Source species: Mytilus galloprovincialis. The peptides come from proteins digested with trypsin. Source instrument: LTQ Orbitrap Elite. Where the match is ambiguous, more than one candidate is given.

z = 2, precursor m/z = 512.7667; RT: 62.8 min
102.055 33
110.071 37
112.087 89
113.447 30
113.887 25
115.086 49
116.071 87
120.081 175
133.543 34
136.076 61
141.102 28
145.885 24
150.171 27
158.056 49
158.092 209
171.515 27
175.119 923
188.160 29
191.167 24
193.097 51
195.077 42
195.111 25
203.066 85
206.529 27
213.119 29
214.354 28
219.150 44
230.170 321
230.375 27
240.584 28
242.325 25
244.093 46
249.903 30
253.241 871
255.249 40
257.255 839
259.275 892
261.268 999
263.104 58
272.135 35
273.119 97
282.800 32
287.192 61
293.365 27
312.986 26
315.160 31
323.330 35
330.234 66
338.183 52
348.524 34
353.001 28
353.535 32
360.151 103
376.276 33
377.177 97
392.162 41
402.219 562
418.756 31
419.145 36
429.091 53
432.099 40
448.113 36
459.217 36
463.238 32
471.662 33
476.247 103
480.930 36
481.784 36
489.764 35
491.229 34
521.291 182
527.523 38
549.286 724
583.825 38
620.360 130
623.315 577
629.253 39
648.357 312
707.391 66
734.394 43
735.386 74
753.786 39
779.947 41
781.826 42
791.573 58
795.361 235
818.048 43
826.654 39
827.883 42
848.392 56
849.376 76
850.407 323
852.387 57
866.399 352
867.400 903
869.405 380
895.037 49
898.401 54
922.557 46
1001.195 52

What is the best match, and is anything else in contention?
1) (tmt)-GDFVSDR (prob. 98%)

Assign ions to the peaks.
112.087 -> R-NH3 immonium; 120.081 -> F immonium; 158.092 -> y1-NH3+; 175.119 -> y1+; 230.170 -> whole tag; 272.135 -> y2-H2O+; 273.119 -> y2-NH3+; 287.192 -> b1+; 360.151 -> y3-NH3+; 377.177 -> y3+; 402.219 -> b2+; 459.217 -> y4-NH3+; 476.247 -> y4+; 521.291 -> a3+; 549.286 -> b3+; 620.360 -> a4+; 623.315 -> y5+; 648.357 -> b4+; 707.391 -> a5+; 735.386 -> b5+; 850.407 -> b6+